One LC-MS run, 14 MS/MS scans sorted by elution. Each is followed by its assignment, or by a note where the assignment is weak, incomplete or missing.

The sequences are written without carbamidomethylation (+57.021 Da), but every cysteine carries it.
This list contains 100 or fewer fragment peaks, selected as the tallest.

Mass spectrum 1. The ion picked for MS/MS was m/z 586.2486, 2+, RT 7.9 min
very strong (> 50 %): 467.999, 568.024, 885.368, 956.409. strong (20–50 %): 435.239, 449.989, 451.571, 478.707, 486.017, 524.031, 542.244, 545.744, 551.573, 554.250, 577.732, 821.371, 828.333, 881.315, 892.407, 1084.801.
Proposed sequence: TNAGMM[Oxidation]DCKK
Confidence in the match: 55%
Other possibilities: TNAGM[Oxidation]MDCKK (confidence 30%)
The doubt is over which residue is modified.
Fragment matches (first sequence): 435.24 (y3), 478.71 (y8²⁺), 554.25 (precursor-CH4SO²⁺), 577.73 (precursor-NH3²⁺), 821.37 (y7-CH4SO), 828.33 (y6), 885.37 (y7), 892.41 (y8-CH4SO), 956.41 (y8)

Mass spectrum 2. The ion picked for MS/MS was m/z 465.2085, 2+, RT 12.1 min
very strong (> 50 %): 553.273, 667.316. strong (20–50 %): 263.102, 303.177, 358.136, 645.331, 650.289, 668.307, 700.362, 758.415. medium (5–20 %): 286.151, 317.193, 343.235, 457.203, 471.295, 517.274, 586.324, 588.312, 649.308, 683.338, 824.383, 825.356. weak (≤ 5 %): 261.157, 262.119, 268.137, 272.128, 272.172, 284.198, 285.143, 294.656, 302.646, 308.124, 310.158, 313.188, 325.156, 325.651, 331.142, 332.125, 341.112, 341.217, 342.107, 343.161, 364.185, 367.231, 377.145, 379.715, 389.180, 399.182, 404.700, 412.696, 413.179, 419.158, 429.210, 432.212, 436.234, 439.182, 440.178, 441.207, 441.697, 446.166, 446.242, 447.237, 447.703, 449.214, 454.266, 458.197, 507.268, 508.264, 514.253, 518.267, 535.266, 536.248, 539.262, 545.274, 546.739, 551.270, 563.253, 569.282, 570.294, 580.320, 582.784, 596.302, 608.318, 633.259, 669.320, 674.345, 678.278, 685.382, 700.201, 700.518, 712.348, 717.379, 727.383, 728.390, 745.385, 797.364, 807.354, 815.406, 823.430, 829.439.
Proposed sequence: DFNSYGAR
Confidence in the match: 90%
Mods: none; Elemental formula: C40H56N12O14; Bonds covered: 3 of 7; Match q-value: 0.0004
Fragment matches: 262.12 (int FN), 263.10 (b2), 268.14 (y5-H2O²⁺), 286.15 (y3-NH3), 303.18 (y3), 308.12 (int SYG), 325.16 (y6-H2O²⁺), 325.65 (y6-NH3²⁺), 377.15 (b3), 399.18 (y7-NH3²⁺), 446.17 (b4-H2O), 449.21 (y4-NH3), 535.27 (y5-H2O), 536.25 (y5-NH3), 553.27 (y5), 649.31 (y6-H2O), 650.29 (y6-NH3), 667.32 (y6), 797.36 (y7-NH3)
Another precursor seems to contribute: DLNDQVPK (2+, m/z 464.74): 343.16 (b3), 343.24 (y3), 471.30 (y4), 700.36 (y6)

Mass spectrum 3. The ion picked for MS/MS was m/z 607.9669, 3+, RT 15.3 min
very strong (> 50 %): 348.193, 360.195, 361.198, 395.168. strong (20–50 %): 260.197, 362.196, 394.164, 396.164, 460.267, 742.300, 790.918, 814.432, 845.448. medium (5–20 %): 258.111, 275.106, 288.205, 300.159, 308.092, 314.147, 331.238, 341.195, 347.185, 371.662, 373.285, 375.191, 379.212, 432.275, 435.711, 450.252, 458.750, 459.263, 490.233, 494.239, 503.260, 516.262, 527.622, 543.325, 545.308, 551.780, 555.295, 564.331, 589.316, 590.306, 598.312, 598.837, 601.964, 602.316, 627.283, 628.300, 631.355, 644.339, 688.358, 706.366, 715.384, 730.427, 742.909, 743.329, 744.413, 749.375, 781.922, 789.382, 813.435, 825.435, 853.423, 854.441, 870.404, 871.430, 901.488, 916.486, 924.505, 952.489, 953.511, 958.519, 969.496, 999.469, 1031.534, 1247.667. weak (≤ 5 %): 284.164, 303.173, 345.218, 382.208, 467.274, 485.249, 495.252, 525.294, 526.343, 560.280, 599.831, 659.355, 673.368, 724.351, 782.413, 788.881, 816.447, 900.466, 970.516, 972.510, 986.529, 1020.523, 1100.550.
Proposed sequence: ARFETTFVKDHDEAR
Confidence in the match: 90%
Mods: none; Elemental formula: C79H120N24O26; Bonds covered: 7 of 14; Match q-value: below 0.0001
Fragment matches: 314.15 (y5²⁺), 371.66 (y6²⁺), 375.19 (y3), 435.71 (y7²⁺), 485.25 (y8²⁺), 490.23 (y4), 598.31 (b10²⁺), 601.96 (precursor-H2O³⁺), 627.28 (y5), 724.35 (b12²⁺), 742.30 (y6), 788.88 (b13²⁺), 853.42 (b7), 870.40 (y7), 952.49 (b8)

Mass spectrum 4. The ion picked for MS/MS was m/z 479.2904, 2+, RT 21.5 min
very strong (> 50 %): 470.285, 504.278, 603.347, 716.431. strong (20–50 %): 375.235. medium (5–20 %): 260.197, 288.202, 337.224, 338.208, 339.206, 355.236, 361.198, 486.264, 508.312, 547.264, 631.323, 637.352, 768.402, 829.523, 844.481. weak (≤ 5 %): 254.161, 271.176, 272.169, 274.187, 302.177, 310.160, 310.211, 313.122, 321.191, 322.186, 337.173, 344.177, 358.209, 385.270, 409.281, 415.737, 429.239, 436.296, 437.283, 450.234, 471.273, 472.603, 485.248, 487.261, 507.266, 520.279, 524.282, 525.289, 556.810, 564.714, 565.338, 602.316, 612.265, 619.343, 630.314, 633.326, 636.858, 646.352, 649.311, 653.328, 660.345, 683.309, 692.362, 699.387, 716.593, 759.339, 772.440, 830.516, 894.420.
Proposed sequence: QLLVESLR
Confidence in the match: 99%
Mods: none; Elemental formula: C42H76N12O13; Bonds covered: 6 of 7; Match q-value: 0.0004
Fragment matches: 271.18 (y2-NH3), 288.20 (y2), 302.18 (y5²⁺), 337.22 (b3-H2O), 338.21 (b3-NH3), 355.24 (b3), 358.21 (y3-NH3), 375.24 (y3), 436.30 (b4-H2O), 470.29 (precursor-H2O²⁺), 486.26 (y4-H2O), 504.28 (y4), 565.34 (b5-H2O), 603.35 (y5), 716.43 (y6), 829.52 (y7)

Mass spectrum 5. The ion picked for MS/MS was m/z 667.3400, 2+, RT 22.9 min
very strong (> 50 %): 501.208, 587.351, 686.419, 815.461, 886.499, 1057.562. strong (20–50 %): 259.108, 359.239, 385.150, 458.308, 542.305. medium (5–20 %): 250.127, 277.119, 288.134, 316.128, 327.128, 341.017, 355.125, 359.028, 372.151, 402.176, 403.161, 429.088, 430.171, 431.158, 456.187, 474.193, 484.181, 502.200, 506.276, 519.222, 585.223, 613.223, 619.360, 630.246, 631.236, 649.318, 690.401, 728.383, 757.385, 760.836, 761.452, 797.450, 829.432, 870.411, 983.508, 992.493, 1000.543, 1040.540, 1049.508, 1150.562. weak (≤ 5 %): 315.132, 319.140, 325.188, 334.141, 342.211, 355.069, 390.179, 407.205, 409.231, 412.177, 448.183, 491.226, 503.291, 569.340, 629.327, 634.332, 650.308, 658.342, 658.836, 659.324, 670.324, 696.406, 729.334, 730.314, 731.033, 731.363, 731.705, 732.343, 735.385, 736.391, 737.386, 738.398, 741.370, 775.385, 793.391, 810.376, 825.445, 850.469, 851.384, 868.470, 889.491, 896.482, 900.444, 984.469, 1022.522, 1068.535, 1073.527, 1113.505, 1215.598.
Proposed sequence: EFGNAEVEVLAR
Confidence in the match: 99%
Mods: none; Elemental formula: C58H92N16O20; Bonds covered: 8 of 11; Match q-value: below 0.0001
Fragment matches: 259.11 (b2-H2O), 277.12 (b2), 315.13 (int NAE), 316.13 (b3-H2O), 319.14 (int FGN), 334.14 (b3), 342.21 (y3-NH3), 359.24 (y3), 372.15 (int GNAE), 390.18 (int FGNA), 430.17 (b4-H2O), 431.16 (b4-NH3), 448.18 (b4), 458.31 (y4), 491.23 (a5), 501.21 (b5-H2O), 519.22 (b5), 569.34 (y5-H2O), 587.35 (y5), 630.25 (b6-H2O), 631.24 (b6-NH3), 686.42 (y6), 797.45 (y7-H2O), 815.46 (y7), 886.50 (y8), 983.51 (y9-NH3), 1000.54 (y9), 1040.54 (y10-NH3), 1057.56 (y10)
Another precursor seems to contribute: SGVAHFAAENEQAAIVMTR (3+, m/z 667.99): 407.21 (y3), 506.28 (y4), 619.36 (y5), 690.40 (y6), 741.37 (b8), 870.41 (b9), 889.49 (y8)

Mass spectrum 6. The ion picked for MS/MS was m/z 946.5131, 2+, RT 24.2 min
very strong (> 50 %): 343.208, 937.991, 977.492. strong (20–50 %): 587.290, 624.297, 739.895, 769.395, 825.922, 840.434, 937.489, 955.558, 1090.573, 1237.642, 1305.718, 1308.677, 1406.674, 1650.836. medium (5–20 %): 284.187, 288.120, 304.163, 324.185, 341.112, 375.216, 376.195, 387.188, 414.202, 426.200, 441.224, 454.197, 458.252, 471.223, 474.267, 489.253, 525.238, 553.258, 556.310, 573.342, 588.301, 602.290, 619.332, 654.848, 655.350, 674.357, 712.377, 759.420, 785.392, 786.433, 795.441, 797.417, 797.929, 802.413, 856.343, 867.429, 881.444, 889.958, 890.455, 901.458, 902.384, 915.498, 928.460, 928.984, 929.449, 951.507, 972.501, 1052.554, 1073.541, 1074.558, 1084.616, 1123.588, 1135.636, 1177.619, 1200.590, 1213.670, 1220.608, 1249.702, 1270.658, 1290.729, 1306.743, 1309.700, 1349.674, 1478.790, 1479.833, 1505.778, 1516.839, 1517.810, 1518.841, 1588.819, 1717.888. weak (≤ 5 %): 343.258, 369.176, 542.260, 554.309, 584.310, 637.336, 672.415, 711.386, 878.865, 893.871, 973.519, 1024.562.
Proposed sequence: AFRPDAVAIHVLPESGGR
Confidence in the match: 90%
Mods: none; Elemental formula: C84H134N26O24; Bonds covered: 7 of 17; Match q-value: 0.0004
Fragment matches: 375.22 (b3), 376.20 (y4), 587.29 (b5), 602.29 (y6), 759.42 (y15²⁺), 797.42 (y8-NH3), 937.49 (precursor-H2O²⁺), 937.99 (precursor-NH3²⁺), 951.51 (y9), 1135.64 (y11), 1290.73 (b12), 1305.72 (y13), 1516.84 (b14), 1517.81 (y15), 1717.89 (b17)
Another precursor seems to contribute: LQGDGLAFIHAGGTLHER (2+, m/z 946.49): 304.16 (y2), 414.20 (b4), 441.22 (y3), 471.22 (b5), 554.31 (y4), 655.35 (y5), 712.38 (y6), 769.40 (y7), 802.41 (b8), 840.43 (y8), 915.50 (b9), 977.49 (y9), 1052.55 (b10), 1090.57 (y10), 1123.59 (b11), 1237.64 (b13), 1308.68 (y12), 1478.79 (y14), 1588.82 (b16), 1650.84 (y16)

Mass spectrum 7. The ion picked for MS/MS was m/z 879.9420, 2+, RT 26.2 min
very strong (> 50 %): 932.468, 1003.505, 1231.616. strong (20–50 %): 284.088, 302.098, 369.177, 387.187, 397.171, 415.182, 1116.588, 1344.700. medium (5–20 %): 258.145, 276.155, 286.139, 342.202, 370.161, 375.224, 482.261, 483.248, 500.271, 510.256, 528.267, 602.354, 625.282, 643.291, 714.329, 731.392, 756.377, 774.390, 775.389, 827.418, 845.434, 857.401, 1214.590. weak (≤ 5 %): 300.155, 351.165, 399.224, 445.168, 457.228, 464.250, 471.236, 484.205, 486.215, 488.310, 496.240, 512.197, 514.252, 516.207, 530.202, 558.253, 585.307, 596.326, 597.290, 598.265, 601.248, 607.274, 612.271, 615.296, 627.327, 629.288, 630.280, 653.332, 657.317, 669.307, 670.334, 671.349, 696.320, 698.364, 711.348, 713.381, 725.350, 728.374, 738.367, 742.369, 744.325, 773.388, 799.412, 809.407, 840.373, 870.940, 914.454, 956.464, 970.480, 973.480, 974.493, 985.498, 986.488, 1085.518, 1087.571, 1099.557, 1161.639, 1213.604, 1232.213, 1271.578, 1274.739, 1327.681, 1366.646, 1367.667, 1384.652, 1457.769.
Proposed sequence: EGDLIDLASNENIVEK
Confidence in the match: 99%
Mods: none; Elemental formula: C74H123N19O30; Bonds covered: 12 of 15; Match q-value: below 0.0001
Fragment matches: 258.15 (y2-H2O), 276.16 (y2), 284.09 (b3-H2O), 286.14 (int GDL), 300.16 (int DLA), 302.10 (b3), 342.20 (int DLI), 375.22 (y3), 387.19 (a4), 397.17 (b4-H2O), 399.22 (int GDLI), 415.18 (b4), 445.17 (int SNEN), 457.23 (int DLID), 488.31 (y4), 500.27 (a5), 510.26 (b5-H2O), 528.27 (b5), 602.35 (y5), 615.30 (a6), 625.28 (b6-H2O), 643.29 (b6), 713.38 (y6-H2O), 731.39 (y6), 738.37 (b7-H2O), 756.38 (b7), 809.41 (b8-H2O), 827.42 (b8), 845.43 (y7), 870.94 (precursor-H2O²⁺), 914.45 (b9), 932.47 (y8), 985.50 (y9-H2O), 1003.51 (y9), 1099.56 (y10-NH3), 1116.59 (y10), 1213.60 (y11-H2O), 1214.59 (y11-NH3), 1231.62 (y11), 1271.58 (b12), 1327.68 (y12-NH3), 1344.70 (y12), 1366.65 (b13-H2O), 1384.65 (b13)

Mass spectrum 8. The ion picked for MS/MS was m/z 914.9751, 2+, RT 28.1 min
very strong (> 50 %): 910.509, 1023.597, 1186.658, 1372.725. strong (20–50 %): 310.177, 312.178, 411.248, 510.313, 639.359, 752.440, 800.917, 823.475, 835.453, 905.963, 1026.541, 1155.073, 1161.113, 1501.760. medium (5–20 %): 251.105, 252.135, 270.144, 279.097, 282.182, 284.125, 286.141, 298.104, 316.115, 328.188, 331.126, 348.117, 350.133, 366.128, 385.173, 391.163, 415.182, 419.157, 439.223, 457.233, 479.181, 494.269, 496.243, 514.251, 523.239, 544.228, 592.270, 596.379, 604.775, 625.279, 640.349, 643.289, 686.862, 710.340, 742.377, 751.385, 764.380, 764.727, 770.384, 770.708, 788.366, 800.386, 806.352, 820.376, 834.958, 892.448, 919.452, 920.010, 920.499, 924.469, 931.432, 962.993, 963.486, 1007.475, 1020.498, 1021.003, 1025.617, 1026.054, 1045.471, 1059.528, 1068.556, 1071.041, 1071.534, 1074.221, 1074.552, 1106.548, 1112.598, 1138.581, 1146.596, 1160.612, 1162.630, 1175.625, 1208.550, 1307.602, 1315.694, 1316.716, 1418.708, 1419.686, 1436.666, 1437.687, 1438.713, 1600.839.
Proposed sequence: EVVEGEYLSALEVVHR
Confidence in the match: 99%
Mods: none; Elemental formula: C81H129N21O27; Bonds covered: 13 of 15; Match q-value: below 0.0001
Fragment matches: 286.14 (int VEG), 298.10 (int EGE-H2O), 310.18 (b3-H2O), 312.18 (y2), 316.12 (int EGE), 328.19 (b3), 350.13 (int GEY), 411.25 (y3), 415.18 (int VEGE), 439.22 (b4-H2O), 457.23 (b4), 479.18 (int EGEY), 496.24 (b5-H2O), 510.31 (y4), 514.25 (b5), 625.28 (b6-H2O), 639.36 (y5), 643.29 (b6), 686.86 (y12²⁺), 742.38 (y13-H2O²⁺), 751.39 (y13²⁺), 752.44 (y6), 800.92 (y14²⁺), 806.35 (b7), 823.48 (y7), 905.96 (precursor-H2O²⁺), 910.51 (y8), 919.45 (b8), 1023.60 (y9), 1186.66 (y10), 1315.69 (y11), 1372.73 (y12), 1418.71 (b13), 1501.76 (y13), 1600.84 (y14)

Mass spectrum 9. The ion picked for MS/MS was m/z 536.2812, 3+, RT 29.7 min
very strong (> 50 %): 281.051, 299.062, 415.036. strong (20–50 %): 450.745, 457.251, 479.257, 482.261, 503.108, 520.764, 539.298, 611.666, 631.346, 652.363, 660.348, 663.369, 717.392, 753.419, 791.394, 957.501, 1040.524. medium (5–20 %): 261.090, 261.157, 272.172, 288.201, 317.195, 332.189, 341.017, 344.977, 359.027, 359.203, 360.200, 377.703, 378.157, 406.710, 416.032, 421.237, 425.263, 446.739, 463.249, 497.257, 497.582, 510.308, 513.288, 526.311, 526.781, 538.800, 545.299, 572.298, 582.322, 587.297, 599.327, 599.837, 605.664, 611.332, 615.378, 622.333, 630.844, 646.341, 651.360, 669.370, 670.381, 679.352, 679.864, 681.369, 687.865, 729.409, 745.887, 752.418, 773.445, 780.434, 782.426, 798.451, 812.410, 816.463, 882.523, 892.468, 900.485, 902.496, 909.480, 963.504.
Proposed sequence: RGEVAFMVATDIAAR
Confidence in the match: 90%
Mods: none; Elemental formula: C69H115N21O21S; Bonds covered: 7 of 14; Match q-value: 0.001
Fragment matches: 317.20 (y3), 359.20 (y7²⁺), 513.29 (b5), 545.30 (y5), 646.34 (y6), 660.35 (b6), 717.39 (y7), 791.39 (b7), 798.45 (y8-H2O), 816.46 (y8)
Another precursor seems to contribute: MENRPLALDMPLSELKNPSIATQHTLHR (6+, m/z 536.28): 261.09 (b2), 425.26 (y3), 526.31 (y4), 663.37 (y5), 812.41 (b7), 1040.52 (b9)

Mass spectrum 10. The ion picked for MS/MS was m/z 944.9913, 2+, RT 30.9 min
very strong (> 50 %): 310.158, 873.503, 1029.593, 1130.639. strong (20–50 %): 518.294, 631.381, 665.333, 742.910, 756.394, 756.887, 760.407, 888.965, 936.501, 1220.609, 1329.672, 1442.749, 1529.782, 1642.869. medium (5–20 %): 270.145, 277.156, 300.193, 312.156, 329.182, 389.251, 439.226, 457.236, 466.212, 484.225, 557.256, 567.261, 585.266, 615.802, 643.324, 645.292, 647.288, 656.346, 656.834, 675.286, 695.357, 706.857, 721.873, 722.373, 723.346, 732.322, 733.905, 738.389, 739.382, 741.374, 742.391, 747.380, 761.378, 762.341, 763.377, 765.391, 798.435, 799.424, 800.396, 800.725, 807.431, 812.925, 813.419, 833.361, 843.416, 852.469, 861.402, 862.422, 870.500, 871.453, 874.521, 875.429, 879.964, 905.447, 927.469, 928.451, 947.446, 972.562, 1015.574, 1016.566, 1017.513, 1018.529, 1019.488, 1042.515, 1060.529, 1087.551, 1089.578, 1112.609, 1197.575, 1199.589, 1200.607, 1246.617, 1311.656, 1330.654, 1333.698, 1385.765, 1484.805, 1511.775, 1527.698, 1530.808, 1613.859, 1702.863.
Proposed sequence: VTSTDEQLGRIELSLVE
Confidence in the match: 90%
Mods: none; Elemental formula: C80H137N21O31; Bonds covered: 9 of 16; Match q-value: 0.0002
Fragment matches: 270.15 (b3-H2O), 300.19 (int SLV), 656.83 (b12-NH3²⁺), 665.33 (b12²⁺), 721.87 (b13²⁺), 722.37 (b13²⁺ 13C), 742.39 (y13-NH3²⁺), 756.39 (b14-H2O²⁺), 756.89 (b14-NH3²⁺), 765.39 (b14²⁺), 812.93 (b15-H2O²⁺), 813.42 (b15-NH3²⁺), 871.45 (b16²⁺), 936.50 (precursor-NH3²⁺), 1015.57 (y9), 1087.55 (b10), 1200.61 (b11), 1311.66 (b12-H2O), 1329.67 (b12), 1385.77 (y12), 1442.75 (b13), 1511.78 (b14-H2O), 1529.78 (b14), 1642.87 (b15)
Another precursor seems to contribute: VVDGDAIMAICTGELVAR (2+, m/z 945.47): 557.26 (b6), 905.45 (y8), 1018.53 (y9), 1089.58 (y10), 1220.61 (y11), 1333.70 (y12)

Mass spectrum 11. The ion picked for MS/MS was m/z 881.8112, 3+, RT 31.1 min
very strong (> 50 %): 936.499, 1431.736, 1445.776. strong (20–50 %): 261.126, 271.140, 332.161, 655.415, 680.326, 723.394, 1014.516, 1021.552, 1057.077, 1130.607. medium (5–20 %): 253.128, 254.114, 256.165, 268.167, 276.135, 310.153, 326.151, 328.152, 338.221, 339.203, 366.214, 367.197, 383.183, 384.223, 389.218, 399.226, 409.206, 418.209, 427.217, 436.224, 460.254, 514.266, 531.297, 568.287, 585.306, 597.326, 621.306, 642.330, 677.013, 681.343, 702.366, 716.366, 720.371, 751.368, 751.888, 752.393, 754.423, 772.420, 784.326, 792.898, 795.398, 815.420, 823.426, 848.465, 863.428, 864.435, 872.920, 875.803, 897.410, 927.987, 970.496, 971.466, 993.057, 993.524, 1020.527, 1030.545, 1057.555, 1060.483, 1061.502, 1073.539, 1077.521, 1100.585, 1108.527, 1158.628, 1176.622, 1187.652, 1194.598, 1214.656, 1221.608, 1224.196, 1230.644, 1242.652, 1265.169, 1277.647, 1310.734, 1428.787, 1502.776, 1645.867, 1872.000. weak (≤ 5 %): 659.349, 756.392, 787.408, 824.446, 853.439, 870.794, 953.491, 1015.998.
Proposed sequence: QAAIFAGLPETVPATTLNKVCGSGLK
Confidence in the match: 90%
Mods: only the fixed ones; Elemental formula: C117H195N31O36S; Bonds covered: 12 of 25; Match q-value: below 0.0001
Fragment matches: 253.13 (b3-H2O), 254.11 (b3-NH3), 256.17 (int AAI), 268.17 (int GLP), 271.14 (b3), 276.14 (int FAG), 328.15 (int PET), 339.20 (int AGLP), 366.21 (b4-H2O), 367.20 (b4-NH3), 384.22 (b4), 389.22 (int IFAG), 427.22 (int PETV), 514.27 (b5-NH3), 531.30 (b5), 585.31 (b6-NH3), 621.31 (y6), 642.33 (b7-NH3), 659.35 (b7), 702.37 (y7-H2O), 720.37 (y7), 723.39 (y14²⁺), 754.42 (b8-H2O), 848.47 (y8), 875.80 (precursor-H2O³⁺), 927.99 (y18-NH3²⁺), 936.50 (y18²⁺), 993.06 (y19²⁺), 1021.55 (y20²⁺), 1057.08 (y21²⁺), 1130.61 (y22²⁺), 1158.63 (y11-H2O), 1176.62 (y11), 1445.78 (y14), 1645.87 (y16), 1872.00 (y18)

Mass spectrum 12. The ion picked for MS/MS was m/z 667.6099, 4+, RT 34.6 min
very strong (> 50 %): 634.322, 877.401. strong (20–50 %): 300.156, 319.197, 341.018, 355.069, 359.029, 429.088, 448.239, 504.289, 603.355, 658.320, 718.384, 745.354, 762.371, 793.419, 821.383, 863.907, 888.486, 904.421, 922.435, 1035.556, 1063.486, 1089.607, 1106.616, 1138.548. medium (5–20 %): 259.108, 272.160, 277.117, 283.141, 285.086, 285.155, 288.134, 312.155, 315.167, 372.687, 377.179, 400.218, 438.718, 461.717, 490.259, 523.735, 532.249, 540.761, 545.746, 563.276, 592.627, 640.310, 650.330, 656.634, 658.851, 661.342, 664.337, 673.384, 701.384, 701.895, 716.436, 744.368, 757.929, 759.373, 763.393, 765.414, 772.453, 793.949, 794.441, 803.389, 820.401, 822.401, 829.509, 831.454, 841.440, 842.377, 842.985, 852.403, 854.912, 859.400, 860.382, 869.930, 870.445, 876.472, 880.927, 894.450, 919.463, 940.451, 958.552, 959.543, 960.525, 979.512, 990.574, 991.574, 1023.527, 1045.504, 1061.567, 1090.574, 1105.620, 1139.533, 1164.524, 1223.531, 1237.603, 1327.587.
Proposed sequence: GLNVYCIYVAIGQKQSTVAQVVEK
Confidence in the match: 90%
Mods: only the fixed ones; Elemental formula: C119H195N31O36S; Bonds covered: 8 of 23; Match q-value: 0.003
Fragment matches: 285.16 (b3), 673.38 (y6), 701.38 (y13²⁺), 757.93 (y14²⁺), 772.45 (y7), 820.40 (b7), 842.99 (y16²⁺), 960.53 (y9)
Another precursor seems to contribute: EFGDKVYTWDQWEATK (3+, m/z 668.31): 277.12 (b2), 319.20 (y3), 448.24 (y4), 762.37 (y6), 877.40 (y7), 1063.49 (y8), 1164.52 (y9), 1327.59 (y10)

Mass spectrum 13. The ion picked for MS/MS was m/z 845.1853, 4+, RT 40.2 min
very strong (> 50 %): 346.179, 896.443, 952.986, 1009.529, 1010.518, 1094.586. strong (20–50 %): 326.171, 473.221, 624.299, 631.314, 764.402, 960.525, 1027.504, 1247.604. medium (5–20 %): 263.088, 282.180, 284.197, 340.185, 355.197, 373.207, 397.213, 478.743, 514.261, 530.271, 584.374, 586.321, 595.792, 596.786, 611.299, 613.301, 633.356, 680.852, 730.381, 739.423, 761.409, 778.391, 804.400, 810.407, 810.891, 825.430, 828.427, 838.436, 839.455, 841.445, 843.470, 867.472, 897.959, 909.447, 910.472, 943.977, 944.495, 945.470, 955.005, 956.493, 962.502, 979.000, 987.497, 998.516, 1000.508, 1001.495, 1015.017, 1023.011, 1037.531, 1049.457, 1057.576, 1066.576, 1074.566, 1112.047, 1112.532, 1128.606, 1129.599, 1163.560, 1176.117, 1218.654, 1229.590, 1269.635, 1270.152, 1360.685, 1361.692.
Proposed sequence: VVM[Oxidation]PSTPLDAYGLLITACQEKNPVMFLEPK
Confidence in the match: 99%
Mods: oxidation on M3; Elemental formula: C152H245N35O45S3; Bonds covered: 18 of 29; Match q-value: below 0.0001
Fragment matches: 282.18 (b3-CH4SO), 284.20 (int GLL), 326.17 (int PLD), 340.19 (int LEP), 346.18 (b3), 355.20 (y3-H2O), 373.21 (y3), 530.27 (b5), 613.30 (b6-H2O), 631.31 (b6), 633.36 (y5), 730.38 (y12²⁺), 764.40 (y6), 810.41 (y13²⁺), 841.45 (b8), 896.44 (y15²⁺), 943.98 (y16-H2O²⁺), 952.99 (y16²⁺), 956.49 (b9), 960.53 (y8), 1000.51 (y17-H2O²⁺), 1009.53 (y17²⁺), 1027.50 (b10), 1057.58 (y18-NH3²⁺), 1074.57 (y9), 1094.59 (y19²⁺), 1176.12 (y20²⁺), 1229.59 (b12-H2O), 1247.60 (b12), 1360.69 (b13), 1361.69 (b13 13C)

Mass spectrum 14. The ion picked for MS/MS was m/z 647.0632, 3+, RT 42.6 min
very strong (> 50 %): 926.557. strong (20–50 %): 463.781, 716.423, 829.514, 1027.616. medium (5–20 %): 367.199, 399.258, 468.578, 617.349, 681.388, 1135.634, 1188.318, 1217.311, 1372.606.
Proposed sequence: IATLVSLTLTPLVIEEVK
Confidence in the match: 90%
Mods: none; Elemental formula: C90H159N19O27; Bonds covered: 6 of 17; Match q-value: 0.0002
Fragment matches: 399.26 (b4), 463.78 (y8²⁺), 617.35 (y5), 716.42 (y6), 829.51 (y7), 926.56 (y8), 1027.62 (y9)

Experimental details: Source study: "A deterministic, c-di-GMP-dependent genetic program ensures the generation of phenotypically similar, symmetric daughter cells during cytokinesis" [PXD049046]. This one is from Myxococcus xanthus. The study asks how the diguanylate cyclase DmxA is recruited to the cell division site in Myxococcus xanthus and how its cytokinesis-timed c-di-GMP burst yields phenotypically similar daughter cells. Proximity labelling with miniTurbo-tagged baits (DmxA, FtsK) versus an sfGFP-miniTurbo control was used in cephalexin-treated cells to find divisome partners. Cells with biotin 100 µM and cephalexin 35 µg/ml for 4 h; RIPA lysis, streptavidin bead enrichment, on-bead trypsin digest, C18 desalting; nanoLC C18 40 min gradient, Orbitrap Exploris 480, data-dependent acquisition. Experimental condition: material: cells; treatment: biotin 100 µM and cephalexin 35 µg/ml; time: 4 h; medium: 1% CTT liquid medium; extract: streptavidin enrichment of biotinylated proteins, on-bead tryptic digest. Enzyme used for proteolysis: trypsin. Instrument: Orbitrap Exploris 480, HCD.